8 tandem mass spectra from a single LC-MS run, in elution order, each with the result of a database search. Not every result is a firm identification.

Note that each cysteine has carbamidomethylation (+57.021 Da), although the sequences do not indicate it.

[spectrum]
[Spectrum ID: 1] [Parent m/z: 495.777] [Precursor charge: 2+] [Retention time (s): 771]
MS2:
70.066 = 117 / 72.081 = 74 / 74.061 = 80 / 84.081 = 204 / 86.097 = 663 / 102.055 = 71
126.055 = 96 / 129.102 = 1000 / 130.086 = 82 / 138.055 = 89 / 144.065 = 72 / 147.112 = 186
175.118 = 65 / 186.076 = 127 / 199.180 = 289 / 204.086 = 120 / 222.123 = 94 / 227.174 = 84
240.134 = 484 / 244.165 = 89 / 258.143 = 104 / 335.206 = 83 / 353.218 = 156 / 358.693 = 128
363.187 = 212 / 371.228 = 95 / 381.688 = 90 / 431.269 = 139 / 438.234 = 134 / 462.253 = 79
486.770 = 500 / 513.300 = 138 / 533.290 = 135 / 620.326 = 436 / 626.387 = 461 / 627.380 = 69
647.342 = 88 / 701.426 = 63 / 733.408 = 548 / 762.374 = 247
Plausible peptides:
* EKLSAVSEK [98%]
Chemical formula: C42H75N11O16 | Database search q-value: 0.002 | Neutral mass: 989.539 Da
Peak labels:
m/z 147.11: y1
m/z 363.19: y3
m/z 462.25: y4
m/z 533.29: y5
m/z 620.33: y6
m/z 733.41: y7
m/z 258.14: b2
m/z 371.23: b3
m/z 129.10: y1-H2O
m/z 130.09: y1-NH3
m/z 358.69: y7-NH3++
m/z 240.13: b2-H2O
m/z 353.22: b3-H2O
m/z 102.06: a1
m/z 486.77: prec-H2O++
m/z 72.08: imm. V
m/z 84.08: imm. K-NH3
m/z 86.10: imm. L/I

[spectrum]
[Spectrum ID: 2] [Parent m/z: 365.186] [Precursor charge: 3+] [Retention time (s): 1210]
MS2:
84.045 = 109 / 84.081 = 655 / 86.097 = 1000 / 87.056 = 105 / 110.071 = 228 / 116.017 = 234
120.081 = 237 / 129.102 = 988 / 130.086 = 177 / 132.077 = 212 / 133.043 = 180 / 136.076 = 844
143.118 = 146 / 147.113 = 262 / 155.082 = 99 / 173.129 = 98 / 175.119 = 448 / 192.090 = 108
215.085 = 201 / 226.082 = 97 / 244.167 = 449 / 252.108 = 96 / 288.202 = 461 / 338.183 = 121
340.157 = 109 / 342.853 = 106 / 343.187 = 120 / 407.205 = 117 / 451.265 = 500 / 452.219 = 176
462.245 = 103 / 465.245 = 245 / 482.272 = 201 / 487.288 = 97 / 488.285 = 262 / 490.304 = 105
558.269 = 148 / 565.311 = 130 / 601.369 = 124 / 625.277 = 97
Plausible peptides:
* EAKPGCYLR [45%]
Neutral mass: 1092.536 Da
Peak labels:
m/z 175.12: y1
m/z 288.20: y2
m/z 451.27: y3
m/z 465.25: b5-H2O
m/z 625.28: b6-H2O
m/z 84.05: imm. E-H2O
m/z 84.08: imm. K-NH3
m/z 86.10: imm. L/I
m/z 133.04: imm. C(cam)
m/z 136.08: imm. Y

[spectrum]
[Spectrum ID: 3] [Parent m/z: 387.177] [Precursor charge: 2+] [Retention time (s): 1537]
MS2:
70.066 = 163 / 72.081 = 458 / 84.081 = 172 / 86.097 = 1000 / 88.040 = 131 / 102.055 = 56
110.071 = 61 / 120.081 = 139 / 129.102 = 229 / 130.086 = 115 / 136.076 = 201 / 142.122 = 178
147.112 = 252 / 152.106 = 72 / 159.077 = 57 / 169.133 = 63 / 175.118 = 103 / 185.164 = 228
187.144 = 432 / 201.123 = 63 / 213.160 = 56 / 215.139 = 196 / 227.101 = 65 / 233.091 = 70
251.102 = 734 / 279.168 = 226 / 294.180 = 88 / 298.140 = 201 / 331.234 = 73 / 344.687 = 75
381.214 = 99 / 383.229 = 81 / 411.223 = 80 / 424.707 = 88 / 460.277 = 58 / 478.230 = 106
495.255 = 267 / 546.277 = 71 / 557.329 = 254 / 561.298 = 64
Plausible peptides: not identified
Neutral mass: 772.339 Da

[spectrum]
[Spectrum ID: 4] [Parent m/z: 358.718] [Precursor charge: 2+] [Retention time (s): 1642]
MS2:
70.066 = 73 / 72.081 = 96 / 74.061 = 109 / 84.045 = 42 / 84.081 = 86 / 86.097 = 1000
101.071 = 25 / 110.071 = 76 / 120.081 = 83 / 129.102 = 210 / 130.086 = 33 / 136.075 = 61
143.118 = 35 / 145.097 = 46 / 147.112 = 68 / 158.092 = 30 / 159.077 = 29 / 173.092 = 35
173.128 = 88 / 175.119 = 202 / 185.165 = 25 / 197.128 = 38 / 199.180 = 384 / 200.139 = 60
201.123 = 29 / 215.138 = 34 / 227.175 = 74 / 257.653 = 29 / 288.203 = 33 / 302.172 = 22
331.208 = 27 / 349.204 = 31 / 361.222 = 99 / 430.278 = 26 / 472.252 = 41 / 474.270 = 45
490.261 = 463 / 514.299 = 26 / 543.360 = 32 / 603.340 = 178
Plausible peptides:
* ILASANK [25%]
Neutral mass: 715.421 Da
Peak labels:
m/z 147.11: y1
m/z 490.26: y5
m/z 603.34: y6
m/z 302.17: y6++
m/z 227.18: b2
m/z 129.10: y1-H2O
m/z 130.09: y1-NH3
m/z 472.25: y5-H2O
m/z 199.18: a2
m/z 159.08: internal AS
m/z 84.08: imm. K-NH3
m/z 86.10: imm. L/I

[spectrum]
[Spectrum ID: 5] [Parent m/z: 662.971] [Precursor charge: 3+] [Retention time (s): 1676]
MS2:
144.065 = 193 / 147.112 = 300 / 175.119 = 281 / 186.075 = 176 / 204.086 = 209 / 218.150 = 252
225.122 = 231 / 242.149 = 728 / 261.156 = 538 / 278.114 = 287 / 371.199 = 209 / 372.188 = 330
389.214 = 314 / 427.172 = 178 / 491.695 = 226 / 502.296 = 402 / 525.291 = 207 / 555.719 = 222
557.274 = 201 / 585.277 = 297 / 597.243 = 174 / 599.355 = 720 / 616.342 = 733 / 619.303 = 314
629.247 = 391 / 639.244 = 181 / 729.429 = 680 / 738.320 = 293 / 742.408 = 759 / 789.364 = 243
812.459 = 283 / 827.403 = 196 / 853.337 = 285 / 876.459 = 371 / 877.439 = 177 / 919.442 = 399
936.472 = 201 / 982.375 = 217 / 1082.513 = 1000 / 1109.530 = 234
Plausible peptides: no confident match
Neutral mass: 1985.891 Da

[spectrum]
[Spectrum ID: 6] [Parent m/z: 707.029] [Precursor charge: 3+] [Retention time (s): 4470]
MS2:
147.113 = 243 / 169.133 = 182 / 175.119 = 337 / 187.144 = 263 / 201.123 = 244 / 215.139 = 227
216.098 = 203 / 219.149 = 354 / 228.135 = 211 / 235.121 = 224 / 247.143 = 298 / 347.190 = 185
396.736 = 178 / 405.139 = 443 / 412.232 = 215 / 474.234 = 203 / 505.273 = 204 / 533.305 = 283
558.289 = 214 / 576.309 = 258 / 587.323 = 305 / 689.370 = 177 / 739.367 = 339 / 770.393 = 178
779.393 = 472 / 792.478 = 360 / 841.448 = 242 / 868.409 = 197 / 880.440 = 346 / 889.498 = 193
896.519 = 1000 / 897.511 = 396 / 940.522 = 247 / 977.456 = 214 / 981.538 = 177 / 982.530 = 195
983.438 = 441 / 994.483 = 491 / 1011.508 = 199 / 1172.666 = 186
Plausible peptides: unidentified
Neutral mass: 2118.065 Da
Several fragments fit a peptide of similar m/z: LSKDNPLENLNTAFDVAEK [z=3] - y1 147.11, b2 201.12, y3 347.19, b5 558.29, y7 779.39, y8 880.44, y9 994.48, b9 1011.51

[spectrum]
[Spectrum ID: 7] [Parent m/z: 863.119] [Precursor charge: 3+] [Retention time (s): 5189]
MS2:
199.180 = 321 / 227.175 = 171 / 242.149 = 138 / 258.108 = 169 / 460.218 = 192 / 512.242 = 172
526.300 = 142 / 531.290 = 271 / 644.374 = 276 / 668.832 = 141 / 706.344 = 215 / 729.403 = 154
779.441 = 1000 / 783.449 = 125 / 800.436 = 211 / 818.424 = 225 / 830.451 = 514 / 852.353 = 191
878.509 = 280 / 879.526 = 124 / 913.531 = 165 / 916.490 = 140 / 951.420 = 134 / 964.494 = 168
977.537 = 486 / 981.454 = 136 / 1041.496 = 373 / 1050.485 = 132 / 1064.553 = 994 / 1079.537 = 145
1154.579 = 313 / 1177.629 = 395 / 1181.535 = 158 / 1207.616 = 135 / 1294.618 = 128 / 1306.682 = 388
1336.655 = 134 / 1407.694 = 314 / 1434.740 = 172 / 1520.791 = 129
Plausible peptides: unknown
Neutral mass: 2586.335 Da

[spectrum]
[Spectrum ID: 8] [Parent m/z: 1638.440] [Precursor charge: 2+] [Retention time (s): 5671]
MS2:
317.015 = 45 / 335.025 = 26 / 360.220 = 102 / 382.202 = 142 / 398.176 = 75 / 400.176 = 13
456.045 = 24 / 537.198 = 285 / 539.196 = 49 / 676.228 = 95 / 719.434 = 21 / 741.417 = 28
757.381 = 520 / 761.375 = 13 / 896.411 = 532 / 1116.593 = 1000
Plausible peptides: unidentified
Neutral mass: 3274.865 Da

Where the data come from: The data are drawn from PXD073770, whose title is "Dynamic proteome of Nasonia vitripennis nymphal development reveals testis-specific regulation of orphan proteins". The sample under study is from Nasonia vitripennis. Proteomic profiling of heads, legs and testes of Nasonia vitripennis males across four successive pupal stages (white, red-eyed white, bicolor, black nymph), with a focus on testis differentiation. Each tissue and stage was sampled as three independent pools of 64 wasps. Proteolysis: trypsin. Data were collected on Q Exactive HF.